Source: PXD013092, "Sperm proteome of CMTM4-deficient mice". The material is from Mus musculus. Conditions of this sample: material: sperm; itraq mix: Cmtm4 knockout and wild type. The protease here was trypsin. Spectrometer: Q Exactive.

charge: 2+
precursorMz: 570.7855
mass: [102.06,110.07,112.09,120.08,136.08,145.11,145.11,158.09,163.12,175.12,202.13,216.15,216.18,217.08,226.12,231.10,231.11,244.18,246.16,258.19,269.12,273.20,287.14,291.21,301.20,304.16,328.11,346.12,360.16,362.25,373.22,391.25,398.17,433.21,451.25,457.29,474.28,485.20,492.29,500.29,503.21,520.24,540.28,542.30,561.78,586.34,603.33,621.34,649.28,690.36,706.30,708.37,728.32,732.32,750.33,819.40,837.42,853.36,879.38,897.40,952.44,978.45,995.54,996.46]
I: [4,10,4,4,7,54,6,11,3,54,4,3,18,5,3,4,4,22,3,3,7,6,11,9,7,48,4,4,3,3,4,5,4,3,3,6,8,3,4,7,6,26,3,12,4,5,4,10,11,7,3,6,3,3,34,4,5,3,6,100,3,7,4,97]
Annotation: 175.12 (y_1), 304.16 (y_2), 433.21 (y_3), 520.24 (y_4), 649.28 (y_5), 750.33 (y_6), 897.40 (y_7), 244.18 (b_1), 391.25 (b_2), 492.29 (b_3), 621.34 (b_4), 708.37 (b_5), 837.42 (b_6), 158.09 (y_1-NH3), 287.14 (y_2-NH3), 503.21 (y_4-NH3), 732.32 (y_6-H2O), 879.38 (y_7-H2O), 474.28 (b_3-H2O), 603.33 (b_4-H2O), 690.36 (b_5-H2O), 819.40 (b_6-H2O), 216.18 (a_1), 561.78 (p-H2O(2+)), 217.08 (int ES), 231.10 (int TE), 328.11 (int ESE-H2O), 346.12 (int ESE), 102.06 (imm(E)), 112.09 (imm(R-NH3)), 120.08 (imm(F)), 145.11 (tag ion)
Suggested sequence: [iTRAQ4plex]-VFTESEER, 99%
Calculated mass: 1139.5581 Da; Matched intensity: 67%; Source protein: Phospholipase A-2-activating protein (Plaa, P27612); Taxon: Mus musculus; Stretches of unproven order: none